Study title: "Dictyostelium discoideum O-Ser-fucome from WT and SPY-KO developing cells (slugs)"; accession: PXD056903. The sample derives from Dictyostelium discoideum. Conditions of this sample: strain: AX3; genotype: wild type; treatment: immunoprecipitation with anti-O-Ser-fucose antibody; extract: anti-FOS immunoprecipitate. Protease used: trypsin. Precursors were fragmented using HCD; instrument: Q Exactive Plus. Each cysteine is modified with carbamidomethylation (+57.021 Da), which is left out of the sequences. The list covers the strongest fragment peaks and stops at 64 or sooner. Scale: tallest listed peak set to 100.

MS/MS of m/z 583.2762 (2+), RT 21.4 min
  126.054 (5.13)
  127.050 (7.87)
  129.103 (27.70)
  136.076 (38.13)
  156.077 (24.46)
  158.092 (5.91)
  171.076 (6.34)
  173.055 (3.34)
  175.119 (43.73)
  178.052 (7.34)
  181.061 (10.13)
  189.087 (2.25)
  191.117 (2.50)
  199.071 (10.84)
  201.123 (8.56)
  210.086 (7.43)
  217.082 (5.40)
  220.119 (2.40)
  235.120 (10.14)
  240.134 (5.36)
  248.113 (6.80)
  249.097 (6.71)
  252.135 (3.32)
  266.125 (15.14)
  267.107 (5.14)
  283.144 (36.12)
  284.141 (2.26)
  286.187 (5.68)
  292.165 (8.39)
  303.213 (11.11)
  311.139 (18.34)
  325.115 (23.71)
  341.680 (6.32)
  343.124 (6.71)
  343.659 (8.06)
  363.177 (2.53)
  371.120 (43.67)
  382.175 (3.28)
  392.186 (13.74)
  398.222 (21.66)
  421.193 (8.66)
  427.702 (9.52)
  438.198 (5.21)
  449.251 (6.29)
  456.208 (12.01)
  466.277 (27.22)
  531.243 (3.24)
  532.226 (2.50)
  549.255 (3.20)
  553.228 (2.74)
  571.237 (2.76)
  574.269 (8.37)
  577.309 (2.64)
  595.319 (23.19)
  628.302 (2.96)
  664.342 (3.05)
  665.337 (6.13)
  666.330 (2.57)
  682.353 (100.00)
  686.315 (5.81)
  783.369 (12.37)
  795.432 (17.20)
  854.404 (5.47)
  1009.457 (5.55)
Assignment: [Gln->pyro-Glu]-QSGDISEYKR 99%
Modifications: cyclisation to pyroglutamate on the N-terminus; Chemical formula: C49H76N14O19; Calculated mass: 1164.5411 Da; Error: -2.8 ppm; Intensity explained: 57%; Bond coverage: 7 of 9; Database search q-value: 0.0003; Protein match: Uncharacterized protein DDB_G0290685 (DDB_G0290685, Q54G14); Organism: Dictyostelium discoideum; Order not fixed by the main ion series: Q1-S2, G3-D4
Ions assigned: 136.076: Y immonium, 158.092: y1-NH3, 171.076: a2, 173.055: internal-GD, 175.119: y1, 181.061: b2-H2O, 189.087: internal-SE-CO, 199.071: b2, 201.123: internal-IS, 217.082: internal-SE, 286.187: y2-NH3, 292.165: internal-YK, 303.213: y2, 341.680: y5++, 343.124: a4, 371.120: b4, 398.222: y6++, 449.251: y3-NH3, 466.277: y3, 553.228: b6-H2O, 571.237: b6, 574.269: prec-H2O++, 577.309: y4-H2O, 595.319: y4, 664.342: y5-H2O, 682.353: y5, 795.432: y6